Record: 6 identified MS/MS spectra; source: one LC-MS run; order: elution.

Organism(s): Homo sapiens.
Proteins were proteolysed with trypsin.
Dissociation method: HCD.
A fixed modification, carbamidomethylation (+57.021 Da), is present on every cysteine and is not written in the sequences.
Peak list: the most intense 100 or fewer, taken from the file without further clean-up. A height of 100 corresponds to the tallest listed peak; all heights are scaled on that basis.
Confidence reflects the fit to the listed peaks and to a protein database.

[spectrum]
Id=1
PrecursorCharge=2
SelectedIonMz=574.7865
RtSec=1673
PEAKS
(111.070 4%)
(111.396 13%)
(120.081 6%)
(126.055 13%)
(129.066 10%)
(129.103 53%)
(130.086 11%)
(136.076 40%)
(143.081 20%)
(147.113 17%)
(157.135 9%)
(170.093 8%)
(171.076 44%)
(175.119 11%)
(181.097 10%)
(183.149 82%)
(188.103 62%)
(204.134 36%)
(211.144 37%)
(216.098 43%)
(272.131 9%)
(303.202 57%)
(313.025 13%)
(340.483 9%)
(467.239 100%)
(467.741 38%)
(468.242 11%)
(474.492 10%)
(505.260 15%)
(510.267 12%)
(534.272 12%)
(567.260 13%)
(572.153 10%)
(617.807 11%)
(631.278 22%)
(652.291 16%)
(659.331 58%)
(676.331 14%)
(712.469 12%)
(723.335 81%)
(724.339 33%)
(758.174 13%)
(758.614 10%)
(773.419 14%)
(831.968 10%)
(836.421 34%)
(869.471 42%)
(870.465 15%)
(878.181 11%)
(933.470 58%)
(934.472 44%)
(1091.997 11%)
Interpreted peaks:
- 147.113: y1+
- 204.134: y2+
- 303.202: y3+
- 505.260: y5+
- 652.291: y6+
- 723.335: y7+
- 836.421: y8+
- 933.470: y9+
- 467.239: y9++
- 216.098: b2+
- 129.103: y1-H2O+
- 130.086: y1-NH3+
- 659.331: y7-CH4SO+
- 869.471: y9-CH4SO+
- 188.103: a2+
- 183.149: int PL-CO
- 211.144: int PL
- 631.278: int PLAM[Oxidation]SD
- 467.741: y9++ isotope
- 468.242: y9++ 2nd isotope
- 724.339: y7+ isotope
- 934.472: y9+ isotope
Likeliest peptide: NTPLAM[Oxidation]SDVGK (0.99)
Mods: oxidation on M6
Precursor error: +3.6 ppm
Explained intensity: 71%

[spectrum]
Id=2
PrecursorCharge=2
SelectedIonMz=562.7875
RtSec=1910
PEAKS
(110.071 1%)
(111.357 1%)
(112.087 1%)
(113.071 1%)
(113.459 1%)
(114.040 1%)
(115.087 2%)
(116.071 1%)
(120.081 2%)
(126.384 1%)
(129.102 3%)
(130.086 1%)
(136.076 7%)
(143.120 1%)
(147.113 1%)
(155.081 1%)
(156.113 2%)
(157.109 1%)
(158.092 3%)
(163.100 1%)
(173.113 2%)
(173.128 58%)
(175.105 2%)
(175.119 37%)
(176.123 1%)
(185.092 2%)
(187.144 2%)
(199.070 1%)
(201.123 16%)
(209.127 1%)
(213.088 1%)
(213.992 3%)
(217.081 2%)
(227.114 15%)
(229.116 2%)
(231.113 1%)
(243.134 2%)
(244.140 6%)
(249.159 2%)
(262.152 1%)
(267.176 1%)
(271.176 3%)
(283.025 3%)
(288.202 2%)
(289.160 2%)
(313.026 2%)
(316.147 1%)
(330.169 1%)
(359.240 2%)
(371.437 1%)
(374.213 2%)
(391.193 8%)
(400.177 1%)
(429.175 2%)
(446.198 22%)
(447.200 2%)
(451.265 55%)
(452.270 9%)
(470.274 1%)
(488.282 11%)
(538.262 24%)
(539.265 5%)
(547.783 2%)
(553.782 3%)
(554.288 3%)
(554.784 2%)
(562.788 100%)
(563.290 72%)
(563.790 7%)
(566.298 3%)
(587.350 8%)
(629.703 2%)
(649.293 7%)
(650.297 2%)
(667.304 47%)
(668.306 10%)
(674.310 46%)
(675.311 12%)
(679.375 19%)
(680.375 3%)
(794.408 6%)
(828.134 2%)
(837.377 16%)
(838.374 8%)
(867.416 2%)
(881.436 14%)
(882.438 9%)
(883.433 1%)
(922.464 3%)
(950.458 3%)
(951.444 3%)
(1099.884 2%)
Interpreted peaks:
- 175.119: y1+
- 288.202: y2+
- 451.265: y3+
- 566.298: y4+
- 679.375: y5+
- 794.408: y6+
- 881.436: y7+
- 244.140: b2+
- 446.198: b4+
- 674.310: b6+
- 837.377: b7+
- 950.458: b8+
- 157.109: y1-H2O+
- 158.092: y1-NH3+
- 271.176: y2-NH3+
- 227.114: b2-NH3+
- 429.175: b4-NH3+
- 922.464: a8+
- 553.782: prec-H2O++
- 562.788: prec++
- 201.123: int DL-CO
- 229.116: int DL
- 112.087: immonium R-NH3
- 136.076: immonium Y
- 176.123: y1+ isotope
- 447.200: b4+ isotope
- 452.270: y3+ isotope
- 554.288: prec-H2O++ isotope
- 563.290: prec++ isotope
- 563.790: prec++ 2nd isotope
- 675.311: b6+ isotope
- 680.375: y5+ isotope
- 838.374: b7+ isotope
- 882.438: y7+ isotope
Likeliest peptide: SRSDLDYIR (0.99)
Mods: none
Precursor error: -1.5 ppm
Explained intensity: 67%

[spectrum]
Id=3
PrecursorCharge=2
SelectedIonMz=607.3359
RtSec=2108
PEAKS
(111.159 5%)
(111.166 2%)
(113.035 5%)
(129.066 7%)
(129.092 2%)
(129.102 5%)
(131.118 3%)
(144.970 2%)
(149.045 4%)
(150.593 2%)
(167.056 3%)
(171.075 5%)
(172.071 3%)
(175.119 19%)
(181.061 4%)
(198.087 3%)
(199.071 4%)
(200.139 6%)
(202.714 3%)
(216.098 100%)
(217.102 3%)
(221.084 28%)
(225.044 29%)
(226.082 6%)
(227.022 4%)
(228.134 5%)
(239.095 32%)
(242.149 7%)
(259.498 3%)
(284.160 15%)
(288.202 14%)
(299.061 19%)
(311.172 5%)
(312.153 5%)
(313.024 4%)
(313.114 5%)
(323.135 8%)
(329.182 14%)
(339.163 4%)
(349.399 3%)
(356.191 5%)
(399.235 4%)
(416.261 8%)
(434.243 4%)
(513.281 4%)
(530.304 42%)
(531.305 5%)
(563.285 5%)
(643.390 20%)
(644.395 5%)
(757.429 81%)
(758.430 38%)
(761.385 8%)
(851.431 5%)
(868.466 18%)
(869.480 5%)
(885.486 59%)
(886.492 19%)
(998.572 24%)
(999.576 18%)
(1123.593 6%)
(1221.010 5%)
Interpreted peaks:
- 175.119: y1+
- 288.202: y2+
- 416.261: y3+
- 530.304: y4+
- 643.390: y5+
- 757.429: y6+
- 885.486: y7+
- 998.572: y8+
- 216.098: b2+
- 329.182: b3+
- 399.235: y3-NH3+
- 513.281: y4-NH3+
- 868.466: y7-NH3+
- 198.087: b2-H2O+
- 199.071: b2-NH3+
- 311.172: b3-H2O+
- 312.153: b3-NH3+
- 200.139: int NI-CO
- 228.134: int NI
- 242.149: int IQ
- 356.191: int NIQ
- 217.102: b2+ isotope
- 531.305: y4+ isotope
- 644.395: y5+ isotope
- 758.430: y6+ isotope
- 886.492: y7+ isotope
- 999.576: y8+ isotope
Likeliest peptide: TNIQNLNQLR (0.99)
Mods: none
Precursor error: -0.2 ppm
Explained intensity: 68%

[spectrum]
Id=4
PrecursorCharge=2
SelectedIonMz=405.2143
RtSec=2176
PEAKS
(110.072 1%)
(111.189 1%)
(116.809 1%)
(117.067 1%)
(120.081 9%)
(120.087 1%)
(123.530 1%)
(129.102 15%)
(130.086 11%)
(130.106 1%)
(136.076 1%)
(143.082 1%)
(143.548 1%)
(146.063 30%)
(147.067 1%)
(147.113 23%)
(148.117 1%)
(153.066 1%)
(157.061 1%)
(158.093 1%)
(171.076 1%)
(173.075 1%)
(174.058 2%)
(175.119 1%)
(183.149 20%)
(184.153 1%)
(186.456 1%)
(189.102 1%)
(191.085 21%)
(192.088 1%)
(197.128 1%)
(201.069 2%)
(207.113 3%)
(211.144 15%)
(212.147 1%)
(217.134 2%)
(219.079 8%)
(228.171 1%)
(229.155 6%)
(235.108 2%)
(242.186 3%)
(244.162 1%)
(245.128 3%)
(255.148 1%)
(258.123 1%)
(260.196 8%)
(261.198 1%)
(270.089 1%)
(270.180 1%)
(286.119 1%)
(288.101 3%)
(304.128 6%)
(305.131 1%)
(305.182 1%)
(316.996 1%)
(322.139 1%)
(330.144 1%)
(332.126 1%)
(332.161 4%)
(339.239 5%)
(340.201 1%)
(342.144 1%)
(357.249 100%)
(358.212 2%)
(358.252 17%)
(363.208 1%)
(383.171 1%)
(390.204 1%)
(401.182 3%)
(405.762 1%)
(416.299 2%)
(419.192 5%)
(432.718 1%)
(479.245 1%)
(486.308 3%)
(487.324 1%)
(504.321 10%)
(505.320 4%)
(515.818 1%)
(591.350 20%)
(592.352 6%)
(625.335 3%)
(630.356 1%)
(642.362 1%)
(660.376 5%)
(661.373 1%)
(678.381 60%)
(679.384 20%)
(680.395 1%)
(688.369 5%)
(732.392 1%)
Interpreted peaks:
- 147.113: y1+
- 260.196: y2+
- 357.249: y3+
- 504.321: y4+
- 591.350: y5+
- 678.381: y6+
- 219.079: b2+
- 129.102: y1-H2O+
- 130.086: y1-NH3+
- 242.186: y2-H2O+
- 339.239: y3-H2O+
- 486.308: y4-H2O+
- 660.376: y6-H2O+
- 201.069: b2-H2O+
- 288.101: b3-H2O+
- 191.085: a2+
- 183.149: int PL-CO
- 207.113: int SF-CO
- 211.144: int PL
- 217.134: int FP-CO
- 235.108: int SF
- 245.128: int FP
- 304.128: int SSF-H2O
- 322.139: int SSF
- 332.161: int SFP
- 358.212: int FPL
- 419.192: int SSFP
- 120.081: immonium F
- 130.106: y1-H2O+ isotope
- 148.117: y1+ isotope
- 184.153: int PL-CO isotope
- 192.088: a2+ isotope
- 212.147: int PL isotope
- 261.198: y2+ isotope
- 305.131: int SSF-H2O isotope
- 358.252: y3+ isotope
- 505.320: y4+ isotope
- 592.352: y5+ isotope
- 679.384: y6+ isotope
Likeliest peptide: MSSFPLK (0.99)
Mods: none
Precursor error: -1.6 ppm
Explained intensity: 83%

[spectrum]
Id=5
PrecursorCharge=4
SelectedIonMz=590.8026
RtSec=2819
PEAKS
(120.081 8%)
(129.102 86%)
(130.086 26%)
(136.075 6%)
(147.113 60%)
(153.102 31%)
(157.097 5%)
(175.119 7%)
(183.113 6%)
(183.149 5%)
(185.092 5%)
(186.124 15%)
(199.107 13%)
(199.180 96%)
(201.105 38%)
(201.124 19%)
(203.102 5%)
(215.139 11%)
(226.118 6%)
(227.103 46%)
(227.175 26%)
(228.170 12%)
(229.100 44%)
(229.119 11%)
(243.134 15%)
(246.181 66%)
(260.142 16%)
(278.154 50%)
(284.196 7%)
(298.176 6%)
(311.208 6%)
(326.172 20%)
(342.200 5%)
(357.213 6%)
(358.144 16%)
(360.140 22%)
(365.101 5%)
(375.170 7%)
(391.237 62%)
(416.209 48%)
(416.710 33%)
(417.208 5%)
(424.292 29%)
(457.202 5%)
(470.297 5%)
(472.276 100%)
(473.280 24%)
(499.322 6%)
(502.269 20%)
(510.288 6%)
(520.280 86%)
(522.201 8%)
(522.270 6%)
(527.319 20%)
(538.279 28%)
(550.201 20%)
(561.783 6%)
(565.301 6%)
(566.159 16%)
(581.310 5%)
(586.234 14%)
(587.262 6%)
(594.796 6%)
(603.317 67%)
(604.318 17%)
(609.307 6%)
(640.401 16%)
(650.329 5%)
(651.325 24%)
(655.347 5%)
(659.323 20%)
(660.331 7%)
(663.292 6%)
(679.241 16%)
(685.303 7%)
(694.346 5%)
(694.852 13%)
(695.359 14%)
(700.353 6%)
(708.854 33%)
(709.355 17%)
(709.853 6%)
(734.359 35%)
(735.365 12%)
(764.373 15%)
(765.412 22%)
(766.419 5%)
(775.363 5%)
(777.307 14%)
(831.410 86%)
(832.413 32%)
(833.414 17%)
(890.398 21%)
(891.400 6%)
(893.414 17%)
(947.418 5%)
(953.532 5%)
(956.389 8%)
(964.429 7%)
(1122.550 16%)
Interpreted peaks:
- 147.113: y1+
- 246.181: y2+
- 472.276: y4+
- 603.317: y5+
- 734.359: y6+
- 831.410: y7+
- 416.209: y7++
- 260.142: b2+
- 375.170: b3+
- 777.307: b7+
- 890.398: b8+
- 947.418: b9+
- 594.796: b11++
- 659.323: b12++
- 708.854: b13++
- 129.102: y1-H2O+
- 130.086: y1-NH3+
- 228.170: y2-H2O+
- 357.213: y3-H2O+
- 358.144: b3-NH3+
- 326.172: int PEV
- 342.200: int IEV
- 360.140: int PMM
- 470.297: int KIEV
- 586.234: int PMMPE
- 685.303: int PMMPEV
- 416.710: y7++ isotope
- 417.208: y7++ 2nd isotope
- 473.280: y4+ isotope
- 604.318: y5+ isotope
- 709.355: b13++ isotope
- 709.853: b13++ 2nd isotope
- 735.365: y6+ isotope
- 832.413: y7+ isotope
- 833.414: y7+ 2nd isotope
- 891.400: b8+ isotope
Likeliest peptide: MKDTEGDIGKIEVIPMMPEVK (0.99)
Mods: none
Precursor error: -1.0 ppm
Explained intensity: 48%

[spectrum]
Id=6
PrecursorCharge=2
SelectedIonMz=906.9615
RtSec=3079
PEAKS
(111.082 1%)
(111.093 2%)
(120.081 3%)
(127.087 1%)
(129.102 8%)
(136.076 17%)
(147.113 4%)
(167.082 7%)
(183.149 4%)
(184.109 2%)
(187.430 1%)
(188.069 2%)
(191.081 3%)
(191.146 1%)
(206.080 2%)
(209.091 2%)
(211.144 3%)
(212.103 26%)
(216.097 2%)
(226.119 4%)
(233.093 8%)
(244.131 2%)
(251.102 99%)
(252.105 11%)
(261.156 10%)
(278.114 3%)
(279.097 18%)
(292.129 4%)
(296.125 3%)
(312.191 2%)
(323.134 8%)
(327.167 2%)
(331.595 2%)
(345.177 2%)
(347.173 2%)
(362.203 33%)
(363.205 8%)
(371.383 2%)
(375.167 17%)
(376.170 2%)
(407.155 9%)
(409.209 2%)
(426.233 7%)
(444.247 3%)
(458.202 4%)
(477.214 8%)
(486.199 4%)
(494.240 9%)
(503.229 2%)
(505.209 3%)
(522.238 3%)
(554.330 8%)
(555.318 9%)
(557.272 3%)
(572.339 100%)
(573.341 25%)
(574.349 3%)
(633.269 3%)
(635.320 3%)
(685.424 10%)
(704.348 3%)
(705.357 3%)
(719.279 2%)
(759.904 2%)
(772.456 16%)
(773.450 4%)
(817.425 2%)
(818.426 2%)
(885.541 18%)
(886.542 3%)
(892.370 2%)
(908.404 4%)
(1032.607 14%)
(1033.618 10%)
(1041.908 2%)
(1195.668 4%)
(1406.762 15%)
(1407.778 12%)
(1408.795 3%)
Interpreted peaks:
- 147.113: y1+
- 261.156: y2+
- 362.203: y3+
- 572.339: y5+
- 685.424: y6+
- 772.456: y7+
- 885.541: y8+
- 1032.607: y9+
- 1195.668: y10+
- 1406.762: y12+
- 279.097: b2+
- 407.155: b3+
- 129.102: y1-H2O+
- 244.131: y2-NH3+
- 345.177: y3-NH3+
- 554.330: y5-H2O+
- 555.318: y5-NH3+
- 486.199: b4-H2O+
- 251.102: a2+
- 183.149: int IP-CO
- 184.109: int PN-CO
- 211.144: int IP
- 212.103: int PN
- 216.097: int TN
- 226.119: int QP
- 278.114: int NY
- 292.129: int YQ
- 312.191: int PIT
- 375.167: int PNY
- 426.233: int PITN
- 635.320: int PNYFL
- 120.081: immonium F
- 136.076: immonium Y
- 252.105: a2+ isotope
- 363.205: y3+ isotope
- 376.170: int PNY isotope
- 573.341: y5+ isotope
- 574.349: y5+ 2nd isotope
- 886.542: y8+ isotope
- 1033.618: y9+ isotope
- 1407.778: y12+ isotope
Likeliest peptide: DYQPNYFLSIPITNK (0.99)
Mods: none
Precursor error: -0.5 ppm
Explained intensity: 82%